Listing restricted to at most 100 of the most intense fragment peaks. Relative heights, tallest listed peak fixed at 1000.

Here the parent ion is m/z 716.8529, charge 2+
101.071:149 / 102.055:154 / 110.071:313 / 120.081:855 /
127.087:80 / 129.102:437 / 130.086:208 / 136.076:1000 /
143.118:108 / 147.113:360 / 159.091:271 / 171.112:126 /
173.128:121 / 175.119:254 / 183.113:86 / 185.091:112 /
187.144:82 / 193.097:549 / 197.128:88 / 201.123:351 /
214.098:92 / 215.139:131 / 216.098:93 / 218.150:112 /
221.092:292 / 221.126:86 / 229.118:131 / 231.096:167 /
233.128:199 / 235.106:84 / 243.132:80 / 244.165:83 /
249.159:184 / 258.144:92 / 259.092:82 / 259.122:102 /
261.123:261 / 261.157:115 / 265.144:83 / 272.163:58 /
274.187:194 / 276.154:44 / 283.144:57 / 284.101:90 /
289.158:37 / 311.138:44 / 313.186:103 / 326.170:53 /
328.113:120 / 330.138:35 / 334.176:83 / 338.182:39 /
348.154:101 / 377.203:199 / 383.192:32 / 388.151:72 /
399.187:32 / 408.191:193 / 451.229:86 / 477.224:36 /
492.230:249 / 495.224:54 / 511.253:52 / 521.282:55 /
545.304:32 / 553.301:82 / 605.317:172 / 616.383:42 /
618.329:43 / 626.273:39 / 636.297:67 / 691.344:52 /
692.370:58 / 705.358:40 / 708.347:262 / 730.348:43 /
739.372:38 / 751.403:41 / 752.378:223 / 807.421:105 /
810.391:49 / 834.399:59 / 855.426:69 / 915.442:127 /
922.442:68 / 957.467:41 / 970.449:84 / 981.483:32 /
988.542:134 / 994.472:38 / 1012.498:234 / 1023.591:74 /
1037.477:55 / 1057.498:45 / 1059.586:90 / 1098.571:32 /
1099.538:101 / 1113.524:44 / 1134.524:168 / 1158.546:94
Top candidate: GYISPYFLN(+0.98)TEK (confident, 99%)
Mods: deamidation on N9
Chemical formula: C68H97N13O21
Theoretical neutral mass: 1431.6922 Da
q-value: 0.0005
Observed mass: 1431.691 Da
Residues the ladder does not order: G1-Y2
Annotation: E immonium (102.055), F immonium (120.081), y1-H2O+ (129.102), y1-NH3+ (130.086), Y immonium (136.076), y1+ (147.113), a2+ (193.097), b2+ (221.092), y2-H2O+ (258.144), y2+ (276.154), b3+ (334.176), internal SPY (348.154), y3+ (377.203), internal PYF (408.191), y4+ (492.230), internal SPYF (495.224), y5+ (605.317), internal PYFLN(+0.98) (636.297), y6+ (752.378), y7+ (915.442), y8+ (1012.498), y9+ (1099.538)

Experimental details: Sampled organism(s): Schistosoma mansoni. Recorded for this sample: material: male head; time: adult, 45 days after mouse infection; sex: male. The digestion used trypsin.